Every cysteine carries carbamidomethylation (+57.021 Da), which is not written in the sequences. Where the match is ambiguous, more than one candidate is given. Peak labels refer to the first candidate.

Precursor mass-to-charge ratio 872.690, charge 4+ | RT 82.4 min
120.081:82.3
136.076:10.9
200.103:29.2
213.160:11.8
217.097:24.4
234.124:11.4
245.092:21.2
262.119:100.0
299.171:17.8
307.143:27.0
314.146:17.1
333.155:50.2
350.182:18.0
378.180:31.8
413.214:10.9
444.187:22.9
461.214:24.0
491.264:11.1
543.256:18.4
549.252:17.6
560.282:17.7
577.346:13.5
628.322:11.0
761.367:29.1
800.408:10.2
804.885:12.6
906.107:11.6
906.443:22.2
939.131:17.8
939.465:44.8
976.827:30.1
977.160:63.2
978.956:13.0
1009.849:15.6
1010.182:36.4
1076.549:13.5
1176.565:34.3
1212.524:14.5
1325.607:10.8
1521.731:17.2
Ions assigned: F immonium = 120.081, Y immonium = 136.076, int AQ = 200.103, int VI = 213.160, a2 = 234.124, b2-NH3 = 245.092, b2 = 262.119, int AQV = 299.171, y2 = 307.143, int NAQ = 314.146, b3 = 333.155, y6++ = 350.182, y3 = 378.180, int NAQV = 413.214, b4-NH3 = 444.187, b4 = 461.214, y4 = 491.264, b5-NH3 = 543.256, y9++ = 549.252, b5 = 560.282, y5 = 628.322, y13++ = 761.367, y7 = 800.408, y14++ = 804.885, y25+++ = 906.107, y25+++ isotope = 906.443, y26+++ = 939.131, y26+++ isotope = 939.465, y27+++ = 976.827, y27+++ isotope = 977.160, y18++ = 978.956, y28+++ = 1009.849, y28+++ isotope = 1010.182, y22++ = 1176.565, y10 = 1212.524, y11 = 1325.607, y13 = 1521.731
Call: FNAQVIVLNHPGQIGAGYSPVLDCHTAHIACK
Chance of being right: 99%
Alternatives: none
Theoretical neutral mass: 3486.7289 Da
Explained intensity: 95%
Measured neutral mass: 3486.731 Da
Peptide ends: one end was not made by the enzyme
Order taken from the database: F1-N2, L8-H10, P11-I14, G15-Y18, P20-V21, C24-H25, C31-K32

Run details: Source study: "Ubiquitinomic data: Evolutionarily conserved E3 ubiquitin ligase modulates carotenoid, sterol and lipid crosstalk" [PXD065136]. Species of origin: Phaffia rhodozyma. Digestion: trypsin. Instrument: Q Exactive HF-X (fragmentation by HCD).